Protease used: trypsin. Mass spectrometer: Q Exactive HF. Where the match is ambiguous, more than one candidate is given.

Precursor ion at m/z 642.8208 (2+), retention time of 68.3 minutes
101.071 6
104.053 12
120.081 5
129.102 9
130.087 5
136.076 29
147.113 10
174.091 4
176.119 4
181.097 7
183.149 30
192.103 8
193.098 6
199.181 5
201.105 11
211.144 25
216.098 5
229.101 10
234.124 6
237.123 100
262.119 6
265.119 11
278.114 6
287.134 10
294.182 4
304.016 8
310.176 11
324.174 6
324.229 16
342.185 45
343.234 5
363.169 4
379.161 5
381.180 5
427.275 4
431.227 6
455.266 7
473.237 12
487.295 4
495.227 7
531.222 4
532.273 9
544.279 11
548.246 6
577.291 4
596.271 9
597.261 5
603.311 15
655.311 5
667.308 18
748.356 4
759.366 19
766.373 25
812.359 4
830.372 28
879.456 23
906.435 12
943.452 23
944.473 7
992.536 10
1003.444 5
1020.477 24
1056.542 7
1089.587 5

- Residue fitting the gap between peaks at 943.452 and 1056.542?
  Between the peaks lies a gap of 113.090, matching leucine or isoleucine (L/I), for which the residue mass is 113.084.

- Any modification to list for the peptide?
  The answer is yes: oxidation on M9.

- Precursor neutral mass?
  In daltons, 1283.627, from (m/z − 1.00728) × 2.

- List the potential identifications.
  1. MPILYATNM[Oxidation]SK - 99%

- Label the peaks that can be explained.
  m/z 147.113: y1
m/z 381.180: y3
m/z 495.227: y4
m/z 596.271: y5
m/z 667.308: y6
m/z 830.372: y7
m/z 943.452: y8
m/z 1056.542: y9
m/z 229.101: b2
m/z 342.185: b3
m/z 455.266: b4
m/z 129.102: y1-18
m/z 130.087: y1-17
m/z 363.169: y3-18
m/z 431.227: y4-64
m/z 532.273: y5-64
m/z 603.311: y6-64
m/z 766.373: y7-64
m/z 812.359: y7-18
m/z 879.456: y8-64
m/z 992.536: y9-64
m/z 1089.587: y10-64
m/z 324.174: b3-18
m/z 201.105: a2
m/z 427.275: a4
m/z 287.134: internal ATN
m/z 324.229: internal PIL
m/z 487.295: internal PILY
m/z 104.053: imm. M
m/z 136.076: imm. Y
Likely co-fragmented peptide: TYNFSQAYYK/2 at m/z 642.80, with b2 265.119, y2 310.176, b3 379.161, y3 473.237, y4 544.279, y6 759.366, y7 906.435, y8 1020.477